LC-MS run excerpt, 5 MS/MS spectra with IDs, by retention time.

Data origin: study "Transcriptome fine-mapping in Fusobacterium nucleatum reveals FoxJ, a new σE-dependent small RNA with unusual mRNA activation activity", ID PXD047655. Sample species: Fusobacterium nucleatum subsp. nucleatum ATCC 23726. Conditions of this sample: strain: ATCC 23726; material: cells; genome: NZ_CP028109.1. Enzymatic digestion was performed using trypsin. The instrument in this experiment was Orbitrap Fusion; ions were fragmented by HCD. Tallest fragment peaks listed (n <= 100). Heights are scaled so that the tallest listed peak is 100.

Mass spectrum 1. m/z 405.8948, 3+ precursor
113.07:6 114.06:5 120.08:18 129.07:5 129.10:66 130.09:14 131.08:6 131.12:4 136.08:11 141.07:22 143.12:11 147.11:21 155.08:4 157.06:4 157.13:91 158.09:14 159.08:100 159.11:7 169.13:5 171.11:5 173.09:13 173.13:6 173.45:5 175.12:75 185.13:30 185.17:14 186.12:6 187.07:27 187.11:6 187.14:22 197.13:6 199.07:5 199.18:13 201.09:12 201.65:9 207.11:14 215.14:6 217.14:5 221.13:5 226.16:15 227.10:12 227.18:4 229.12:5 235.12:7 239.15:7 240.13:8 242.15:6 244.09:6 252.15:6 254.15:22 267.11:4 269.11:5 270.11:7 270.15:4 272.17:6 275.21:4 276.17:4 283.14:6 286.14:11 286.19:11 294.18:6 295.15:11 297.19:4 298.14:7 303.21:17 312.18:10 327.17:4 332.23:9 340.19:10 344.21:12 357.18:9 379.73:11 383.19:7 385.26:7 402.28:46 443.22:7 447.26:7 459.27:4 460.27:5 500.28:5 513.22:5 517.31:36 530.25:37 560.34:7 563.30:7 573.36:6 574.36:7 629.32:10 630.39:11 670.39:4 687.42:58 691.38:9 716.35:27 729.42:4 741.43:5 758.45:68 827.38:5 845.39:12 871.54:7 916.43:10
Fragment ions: 159.08 is a2 | 175.12 is y1 | 758.45 is y7 | 687.42 is y6 | 402.28 is y3 | 517.31 is y4 | 187.07 is b2 | 303.21 is y2 | 158.09 is y1-NH3 | 344.21 is y6(2+) | 379.73 is y7(2+) | 286.19 is y2-NH3 | 630.39 is y5 | 286.14 is int. GLD | 357.18 is int. AGLD | 201.65 is y3(2+) | 871.54 is y8 | 385.26 is y3-NH3 | 244.09 is b3 | 242.15 is int. IAG | 500.28 is y4-NH3 | 741.43 is y7-NH3 | 670.39 is y6-NH3
Putative IDs:
1) DAGTIAGLDVKR (confidence 0.99)
Modifications: none | Elemental formula: C51H90N16O18 | Precursor mass error: +0.6 ppm

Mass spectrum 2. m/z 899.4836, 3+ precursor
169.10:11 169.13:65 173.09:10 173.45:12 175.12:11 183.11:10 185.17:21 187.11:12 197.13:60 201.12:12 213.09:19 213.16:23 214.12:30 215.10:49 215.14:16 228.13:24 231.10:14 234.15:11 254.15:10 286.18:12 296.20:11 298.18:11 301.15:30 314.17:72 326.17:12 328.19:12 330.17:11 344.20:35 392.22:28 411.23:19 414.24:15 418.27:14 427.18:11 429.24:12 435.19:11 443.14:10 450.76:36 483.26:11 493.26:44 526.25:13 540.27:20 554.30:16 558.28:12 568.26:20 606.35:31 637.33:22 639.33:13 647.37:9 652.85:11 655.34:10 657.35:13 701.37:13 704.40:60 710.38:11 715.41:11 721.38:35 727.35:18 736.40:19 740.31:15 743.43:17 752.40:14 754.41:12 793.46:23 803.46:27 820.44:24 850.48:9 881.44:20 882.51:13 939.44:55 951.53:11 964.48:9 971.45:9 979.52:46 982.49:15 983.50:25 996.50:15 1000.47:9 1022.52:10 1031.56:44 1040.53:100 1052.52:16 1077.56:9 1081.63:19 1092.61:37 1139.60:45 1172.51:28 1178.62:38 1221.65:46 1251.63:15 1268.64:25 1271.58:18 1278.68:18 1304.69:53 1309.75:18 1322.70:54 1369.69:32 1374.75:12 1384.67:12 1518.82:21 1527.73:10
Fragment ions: 704.40 is y7 | 1322.70 is b13 | 1304.69 is b13-H2O | 979.52 is b10 | 1221.65 is b12 | 1031.56 is y10 | 1178.62 is y11 | 1092.61 is b11 | 450.76 is y9(2+) | 344.20 is int. PVF | 301.15 is int. TQA | 803.46 is y8 | 228.13 is b3 | 793.46 is b8 | 1518.82 is b15 | 554.30 is int. PVGTQA | 418.27 is y4 | 701.37 is b14-H2O(2+) | 882.51 is y9-H2O | 201.12 is y4-NH3(2+) | 1374.75 is y13 | 652.85 is b13-H2O(2+) | 710.38 is b14(2+) | 951.53 is a10 | 298.18 is int. TPV | 483.26 is int. PVGTQ | 254.15 is int. PVG | 1077.56 is y20(2+) | 850.48 is b9 | 647.37 is y6
Putative IDs:
1) AGVITTLHGEIETPVFMPVGTQATVK (confidence 0.99)
Modifications: none | Elemental formula: C121H198N30O37S | Precursor mass error: +1.3 ppm
Likely interfering peptide: VDVLTEVGYVDITGTSK (2+), giving 215.10 is b2 | 234.15 is y2 | 314.17 is b3 | 392.22 is y4 | 493.26 is y5 | 606.35 is y6 | 657.35 is b6 | 721.38 is y7 | 820.44 is y8 | 983.50 is y9 | 1040.53 is y10 | 1139.60 is y11 | 1268.64 is y12 | 1369.69 is y13

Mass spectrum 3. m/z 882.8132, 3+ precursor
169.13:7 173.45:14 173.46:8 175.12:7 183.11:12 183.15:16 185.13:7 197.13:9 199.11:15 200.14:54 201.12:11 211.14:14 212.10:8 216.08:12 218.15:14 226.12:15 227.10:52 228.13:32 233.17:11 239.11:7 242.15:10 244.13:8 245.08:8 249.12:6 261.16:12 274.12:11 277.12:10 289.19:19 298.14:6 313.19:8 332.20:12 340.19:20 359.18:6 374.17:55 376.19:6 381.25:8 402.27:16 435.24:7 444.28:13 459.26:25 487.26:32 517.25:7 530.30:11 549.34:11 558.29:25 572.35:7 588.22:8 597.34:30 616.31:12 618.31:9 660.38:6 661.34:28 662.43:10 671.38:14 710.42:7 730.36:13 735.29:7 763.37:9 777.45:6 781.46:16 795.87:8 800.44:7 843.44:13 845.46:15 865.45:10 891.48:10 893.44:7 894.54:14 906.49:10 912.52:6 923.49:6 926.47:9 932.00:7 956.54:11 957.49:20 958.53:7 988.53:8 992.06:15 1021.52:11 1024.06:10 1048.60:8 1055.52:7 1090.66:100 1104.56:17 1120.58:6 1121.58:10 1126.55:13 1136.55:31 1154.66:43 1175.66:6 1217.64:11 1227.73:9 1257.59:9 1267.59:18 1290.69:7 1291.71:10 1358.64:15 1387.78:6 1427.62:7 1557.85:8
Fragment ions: 1090.66 is y10-CH4SO | 1154.66 is y10 | 487.26 is b4 | 597.34 is y5-CH4SO | 661.34 is y5 | 459.26 is a4 | 340.19 is b3 | 183.15 is a2 | 781.46 is y7-CH4SO | 845.46 is y7 | 992.06 is y18-CH4SO(2+) | 671.38 is b6 | 211.14 is b2 | 894.54 is y8-CH4SO | 956.54 is y17-CH4SO(2+) | 1024.06 is y18(2+) | 1227.73 is y11-CH4SO | 988.53 is y17(2+) | 1557.85 is y14-CH4SO | 175.12 is y1 | 932.00 is y16(2+) | 710.42 is y6-CH4SO | 435.24 is y3 | 958.53 is y8 | 923.49 is y16-NH3(2+) | 912.52 is b8
Putative IDs:
1) IPEFIAIQLNDTHPVIAIPELM(ox)R (confidence 0.99)
Modifications: oxidation on M22 | Elemental formula: C121H196N30O34S | Precursor mass error: -2.8 ppm
Likely interfering peptide: KDC(cam)LVNIGGFLC(cam)MNDEDLFLAAK (3+), giving 218.15 is y2 | 244.13 is b2 | 289.19 is y3 | 402.27 is y4 | 517.25 is b4 | 549.34 is y5 | 616.31 is b5 | 662.43 is y6 | 730.36 is b6 | 777.45 is y7 | 843.44 is b7 | 906.49 is y8 | 957.49 is b9 | 1021.52 is y9 | 1104.56 is b10 | 1217.64 is b11

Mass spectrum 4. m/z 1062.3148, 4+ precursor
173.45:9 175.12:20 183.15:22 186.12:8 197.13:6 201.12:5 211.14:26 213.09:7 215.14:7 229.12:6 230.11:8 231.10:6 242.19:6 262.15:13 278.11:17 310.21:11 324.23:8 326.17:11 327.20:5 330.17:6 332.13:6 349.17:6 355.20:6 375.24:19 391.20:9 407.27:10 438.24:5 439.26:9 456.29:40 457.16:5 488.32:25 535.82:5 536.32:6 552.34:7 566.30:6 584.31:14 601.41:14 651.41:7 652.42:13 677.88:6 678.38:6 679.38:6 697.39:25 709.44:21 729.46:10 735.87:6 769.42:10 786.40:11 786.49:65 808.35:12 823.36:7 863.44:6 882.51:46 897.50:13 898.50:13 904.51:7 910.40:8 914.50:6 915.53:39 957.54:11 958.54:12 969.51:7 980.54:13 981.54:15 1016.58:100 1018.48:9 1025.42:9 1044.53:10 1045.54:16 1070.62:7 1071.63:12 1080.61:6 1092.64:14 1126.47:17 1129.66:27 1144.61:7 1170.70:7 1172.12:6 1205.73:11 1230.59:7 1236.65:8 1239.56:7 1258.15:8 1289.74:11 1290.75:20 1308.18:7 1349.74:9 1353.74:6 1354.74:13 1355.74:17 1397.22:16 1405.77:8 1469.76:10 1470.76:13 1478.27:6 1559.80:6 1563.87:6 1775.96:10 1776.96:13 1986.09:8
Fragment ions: 1016.58 is y9 | 786.49 is y7 | 882.51 is b9 | 915.53 is y8 | 1129.66 is y10 | 211.14 is int. IP | 488.32 is y4 | 183.15 is int. IP-CO | 175.12 is y1 | 375.24 is y3 | 1397.22 is y25(2+) | 601.41 is y5 | 584.31 is int. PGSITQ | 1092.64 is b11 | 898.50 is y8-NH3 | 1776.96 is y16 M+1 | 262.15 is y2 | 1289.74 is b13-NH3 | 1205.73 is b12 | 326.17 is int. IPD | 729.46 is y6 | 1775.96 is y16 | 769.42 is b8 | 1349.74 is y12 | 324.23 is int. IPI | 186.12 is b2 | 230.11 is int. TQ | 1986.09 is y18 | 215.14 is int. IT | 213.09 is int. PD | 229.12 is int. DI | 231.10 is int. TE | 355.20 is int. PGSI | 1563.87 is y14 | 197.13 is int. IT-H2O | 330.17 is int. DIT | 457.16 is int. PEDD | 201.12 is int. SI
Putative IDs:
1) GKPGSITQIPILTM(ox)PEDDITHPIPDLTGYITEGQIILSR (confidence 0.99)
Modifications: oxidation on M14 | Elemental formula: C189H309N47O61S | Precursor mass error: +1.4 ppm
Likely interfering peptide: YNLKPLVEIVATGTGGVDPLVMGM(ox)GPVPAIR (3+), giving 278.11 is b2 | 391.20 is b3 | 456.29 is y4 | 652.42 is y6 | 709.44 is y7 | 957.54 is b8 | 1044.53 is y10 | 1070.62 is b9 | 1353.74 is y13

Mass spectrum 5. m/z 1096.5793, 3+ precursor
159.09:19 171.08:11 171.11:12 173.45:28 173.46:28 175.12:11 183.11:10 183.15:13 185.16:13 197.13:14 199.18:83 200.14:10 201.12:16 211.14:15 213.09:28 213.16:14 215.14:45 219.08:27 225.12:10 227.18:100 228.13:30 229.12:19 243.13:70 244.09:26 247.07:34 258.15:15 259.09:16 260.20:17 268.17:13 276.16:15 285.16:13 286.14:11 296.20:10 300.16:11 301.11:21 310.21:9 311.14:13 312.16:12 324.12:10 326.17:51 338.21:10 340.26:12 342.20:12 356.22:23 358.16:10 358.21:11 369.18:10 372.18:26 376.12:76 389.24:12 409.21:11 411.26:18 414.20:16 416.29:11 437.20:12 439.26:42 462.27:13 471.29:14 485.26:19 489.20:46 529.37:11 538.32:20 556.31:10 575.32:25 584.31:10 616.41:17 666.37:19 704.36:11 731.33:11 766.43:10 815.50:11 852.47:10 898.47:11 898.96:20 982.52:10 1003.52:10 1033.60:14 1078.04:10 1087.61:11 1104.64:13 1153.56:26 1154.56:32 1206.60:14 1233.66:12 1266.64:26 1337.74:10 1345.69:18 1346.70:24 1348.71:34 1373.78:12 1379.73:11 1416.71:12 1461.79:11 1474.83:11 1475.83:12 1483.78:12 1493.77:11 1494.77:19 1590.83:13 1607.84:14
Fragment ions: 227.18 is b2 | 199.18 is a2 | 326.17 is int. PDL | 439.26 is int. PDLL | 1348.71 is b24-NH3(2+) | 372.18 is int. LEE | 575.32 is y4 | 356.22 is int. LLE | 538.32 is int. PDLLV | 898.96 is y15(2+) M+1 | 485.26 is int. LLEE | 159.09 is imm(W) | 276.16 is y2 | 258.15 is y2-H2O | 340.26 is b3 | 342.20 is int. DLL | 1483.78 is y12 | 389.24 is y3 | 704.36 is y5 | 898.47 is y15(2+) | 358.16 is int. LDE | 338.21 is int. LLE-H2O
Putative IDs:
1) ILLEEPDLLVLDEPTNHLDLTSIEWLEK (confidence 0.90)
Modifications: none | Elemental formula: C150H239N33O49 | Precursor mass error: -1.9 ppm
Likely interfering peptide: DMELIELNEAFAAQSLGVIK (2+), giving 247.07 is b2 | 260.20 is y2 | 376.12 is b3 | 416.29 is y4 | 489.20 is b4 | 529.37 is y5 | 616.41 is y6 | 731.33 is b6 | 815.50 is y8 | 1033.60 is y10 | 1104.64 is y11